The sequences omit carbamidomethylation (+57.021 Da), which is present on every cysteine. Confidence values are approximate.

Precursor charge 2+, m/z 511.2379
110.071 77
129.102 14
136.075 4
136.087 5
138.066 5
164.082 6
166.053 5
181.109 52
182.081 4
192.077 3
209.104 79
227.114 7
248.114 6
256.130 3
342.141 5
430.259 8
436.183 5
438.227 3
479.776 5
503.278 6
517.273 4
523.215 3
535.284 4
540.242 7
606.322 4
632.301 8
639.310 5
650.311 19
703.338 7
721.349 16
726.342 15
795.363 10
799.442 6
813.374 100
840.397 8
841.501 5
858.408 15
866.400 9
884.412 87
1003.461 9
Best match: HASSVSRDY
Assignment confidence: 99%
Could also be: none
Modifications: none
Elemental formula: C42H64N14O16
Explained intensity: 72%
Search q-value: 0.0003
Taxon: Caenorhabditis elegans
Residues the ladder does not order: S6-D8
Peaks accounted for:
182.08 y1
540.24 y4
639.31 y5
726.34 y6
813.37 y7
884.41 y8
209.10 b2
840.40 b8
436.18 y3-NH3
523.22 y4-NH3
795.36 y7-H2O
866.40 y8-H2O
181.11 a2
110.07 imm H
136.08 imm Y

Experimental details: Organism: Caenorhabditis elegans. Conditions of this sample: strain: syp-4::ha(ie29); gfp::cosa-1(meIs8); genotype: HA-tagged SYP-4, GFP-tagged COSA-1; material: meiotic nuclei from germline; time: young adult (48 hours after L1); medium: peptone-enriched nematode growth medium with E. coli OP50; treatment: bait: anti-HA antibody (SYP-4::HA); extract: anti-HA immunoprecipitation, in-gel digestion. Protein digestion was performed with chymotrypsin.